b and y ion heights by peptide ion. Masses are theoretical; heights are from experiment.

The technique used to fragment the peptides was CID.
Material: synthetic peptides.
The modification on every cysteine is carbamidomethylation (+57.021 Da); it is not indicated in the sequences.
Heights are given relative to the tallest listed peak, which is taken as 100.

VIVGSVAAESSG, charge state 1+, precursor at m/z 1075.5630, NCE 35
369.250;2 = b4
456.282;1 = b5
521.220;6 = y6
555.350;12 = b6
620.289;4 = y7
626.387;15 = b7
697.424;23 = b8
707.321;4 = y8
764.342;14 = y9
826.467;100 = b9
863.411;22 = y10
913.499;57 = b10
976.495;9 = y11
1000.531;36 = b11

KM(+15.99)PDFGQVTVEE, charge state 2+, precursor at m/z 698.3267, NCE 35
276.138;11 = b2
277.103;19 = y2
376.171;7 = y3
460.221;2 = b8++
477.219;18 = y4
488.217;7 = b4
510.745;9 = b9++
560.279;12 = b10++
576.288;12 = y5
624.800;85 = b11++
635.286;12 = b5
761.368;9 = y7
820.366;19 = b7
908.436;7 = y8
919.434;60 = b8
1020.482;33 = b9
1119.550;100 = b10
1120.516;74 = y10
1248.593;7 = b11

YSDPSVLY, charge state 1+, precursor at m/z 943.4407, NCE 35
366.130;1 = b3
550.214;2 = b5
578.318;28 = y5
649.283;76 = b6
693.345;6 = y6
762.367;100 = b7

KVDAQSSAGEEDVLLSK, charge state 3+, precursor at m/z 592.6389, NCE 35
228.171;4 = b2
234.145;26 = y2
271.650;4 = b5++
315.166;10 = b6++
337.708;5 = y6++
343.198;4 = b3
347.229;40 = y3
358.682;5 = b7++
394.201;6 = b8++
402.229;5 = y7++
414.235;14 = b4
422.712;18 = b9++
460.313;31 = y4
466.750;12 = y8++
487.233;46 = b10++
495.261;35 = y9++
530.780;28 = y10++
542.293;24 = b5
551.754;40 = b11++
559.381;23 = y5
574.296;56 = y11++
609.268;14 = b12++
617.812;19 = y12++
629.325;6 = b6
658.802;14 = b13++
674.408;61 = y6
681.841;5 = y13++
715.344;68 = b14++
716.357;25 = b7
717.360;8 = y14++
771.886;100 = b15++
774.873;59 = y15++
787.394;63 = b8
803.451;46 = y7
815.402;38 = b16++
824.407;14 = y16++
844.416;12 = b9
932.494;16 = y8
973.458;8 = b10
989.515;39 = y9
1060.552;5 = y10

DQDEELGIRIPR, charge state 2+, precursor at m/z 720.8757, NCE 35
272.172;4 = y2
356.235;1 = y6++
385.256;3 = y3
412.777;14 = y7++
477.298;11 = y8++
488.162;1 = b4
541.819;71 = y9++
599.333;9 = y10++
654.441;60 = y5
663.362;100 = y11++
711.462;7 = y6
824.547;2 = y7
1056.496;4 = b9
1169.580;5 = b10
1266.632;1 = b11

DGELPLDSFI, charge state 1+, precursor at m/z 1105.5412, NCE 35
415.182;1 = b4
512.235;1 = b5
625.319;8 = b6
691.366;86 = y6
740.346;10 = b7
804.450;16 = y7
827.378;21 = b8
933.493;3 = y8
974.447;100 = b9
990.514;9 = y9

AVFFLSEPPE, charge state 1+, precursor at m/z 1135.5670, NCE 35
342.166;51 = y3
465.250;3 = b4
471.209;4 = y4
578.334;16 = b5
665.366;7 = b6
671.325;7 = y6
794.408;100 = b7
818.393;6 = y7
891.461;22 = b8
965.461;3 = y8
988.514;12 = b9

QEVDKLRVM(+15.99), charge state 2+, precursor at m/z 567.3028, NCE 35
258.108;12 = b2
265.122;6 = y2
331.705;12 = y5++
357.177;12 = b3
389.218;6 = y6++
421.223;24 = y3
438.752;24 = y7++
472.204;12 = b4
484.780;100 = b8++
503.273;6 = y8++
534.307;59 = y4
662.402;47 = y5
777.429;29 = y6
876.497;24 = y7

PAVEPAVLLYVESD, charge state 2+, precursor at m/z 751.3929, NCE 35
268.166;1 = b3
350.119;7 = y3
397.208;7 = b4
449.188;14 = y4
494.261;3 = b5
565.298;4 = b6
612.251;57 = y5
664.366;80 = b7
725.335;76 = y6
777.451;91 = b8
838.419;100 = y7
890.535;62 = b9
937.488;8 = y8
1053.598;36 = b10
1105.578;7 = y10
1152.666;15 = b11
1234.620;5 = y11
1281.709;6 = b12
1368.741;1 = b13